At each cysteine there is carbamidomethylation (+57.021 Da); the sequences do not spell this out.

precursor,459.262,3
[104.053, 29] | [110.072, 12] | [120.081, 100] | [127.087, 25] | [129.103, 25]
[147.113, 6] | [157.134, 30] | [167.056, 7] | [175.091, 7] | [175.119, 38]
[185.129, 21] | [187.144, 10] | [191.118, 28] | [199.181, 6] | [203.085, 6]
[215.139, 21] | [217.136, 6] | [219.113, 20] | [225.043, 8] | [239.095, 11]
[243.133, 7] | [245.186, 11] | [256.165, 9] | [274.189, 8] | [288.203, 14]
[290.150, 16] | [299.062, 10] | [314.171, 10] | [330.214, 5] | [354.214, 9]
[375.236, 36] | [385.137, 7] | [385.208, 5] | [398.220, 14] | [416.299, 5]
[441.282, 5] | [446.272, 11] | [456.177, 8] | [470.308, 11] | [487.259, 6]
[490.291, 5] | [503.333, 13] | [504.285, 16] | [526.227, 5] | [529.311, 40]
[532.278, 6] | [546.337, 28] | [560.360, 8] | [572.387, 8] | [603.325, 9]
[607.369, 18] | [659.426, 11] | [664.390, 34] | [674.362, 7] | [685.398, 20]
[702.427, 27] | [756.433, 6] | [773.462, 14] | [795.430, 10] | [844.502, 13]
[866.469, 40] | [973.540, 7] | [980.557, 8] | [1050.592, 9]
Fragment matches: [(120.081, "Imm-F"), (157.134, "int(AL-CO)"), (175.119, "y1+"), (185.129, "int(AL)"), (191.118, "a2+"), (215.139, "int(LE-CO)"), (219.113, "b2+"), (243.133, "int(LE)"), (256.165, "int(AAL)"), (274.189, "y2+"), (290.150, "b3+"), (314.171, "int(ALE)"), (375.236, "y3+"), (385.208, "int(AALE)"), (504.285, "a5+"), (529.311, "y4-NH3+"), (532.278, "b5+"), (546.337, "y4+"), (685.398, "y6-NH3+"), (702.427, "y6+"), (756.433, "y7-NH3+"), (773.462, "y7+"), (844.502, "y8+"), (973.540, "y9+")]
Sequence: FAALEAAGVK(carb)TVR (confidence 90%)
Chemical formula: C61H102N18O18
Intensity explained: 53%
Residues whose order the peaks leave open: F1-A2, G8-V9

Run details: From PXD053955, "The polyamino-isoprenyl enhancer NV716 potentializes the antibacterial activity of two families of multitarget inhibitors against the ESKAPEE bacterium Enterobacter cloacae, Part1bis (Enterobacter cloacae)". The specimen is from Enterobacter cloacae. The sample: strain: ATCC 23355; material: cell lysate; extract: streptavidin enrichment of click-labelled proteins. Protease used: trypsin. Measured on Q Exactive Plus. The software merged each recognised isotope cluster into one peak at charge 1.